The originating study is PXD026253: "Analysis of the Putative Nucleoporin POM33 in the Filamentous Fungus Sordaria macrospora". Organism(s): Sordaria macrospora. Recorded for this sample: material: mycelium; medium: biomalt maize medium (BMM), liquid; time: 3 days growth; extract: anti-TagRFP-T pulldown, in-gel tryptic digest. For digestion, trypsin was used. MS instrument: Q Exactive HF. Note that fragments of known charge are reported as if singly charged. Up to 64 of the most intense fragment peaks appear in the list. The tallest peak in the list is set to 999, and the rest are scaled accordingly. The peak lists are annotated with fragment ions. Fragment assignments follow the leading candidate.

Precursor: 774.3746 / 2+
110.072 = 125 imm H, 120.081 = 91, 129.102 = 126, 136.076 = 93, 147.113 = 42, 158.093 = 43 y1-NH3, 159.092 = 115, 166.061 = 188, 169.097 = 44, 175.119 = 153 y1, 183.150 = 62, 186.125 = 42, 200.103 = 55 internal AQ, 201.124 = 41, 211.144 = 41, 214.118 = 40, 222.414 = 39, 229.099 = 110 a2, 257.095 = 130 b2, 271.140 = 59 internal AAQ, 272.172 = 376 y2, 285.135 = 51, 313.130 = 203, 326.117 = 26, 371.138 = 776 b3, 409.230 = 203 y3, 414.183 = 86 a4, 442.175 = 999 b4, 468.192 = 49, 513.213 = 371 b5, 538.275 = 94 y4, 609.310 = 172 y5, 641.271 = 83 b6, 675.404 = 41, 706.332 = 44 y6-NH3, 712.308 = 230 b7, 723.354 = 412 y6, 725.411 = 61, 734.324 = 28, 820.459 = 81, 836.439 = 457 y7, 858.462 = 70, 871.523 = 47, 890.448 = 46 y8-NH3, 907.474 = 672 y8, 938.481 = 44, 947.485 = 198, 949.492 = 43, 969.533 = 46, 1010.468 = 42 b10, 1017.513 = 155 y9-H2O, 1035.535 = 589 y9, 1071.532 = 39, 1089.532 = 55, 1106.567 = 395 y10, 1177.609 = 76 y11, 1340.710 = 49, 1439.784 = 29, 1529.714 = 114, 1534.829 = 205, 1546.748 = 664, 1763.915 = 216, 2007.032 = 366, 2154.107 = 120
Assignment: C[Pyro-carbamidomethyl]LNAAQALNAEHPR [0.75]
Observed mass: 1546.735 Da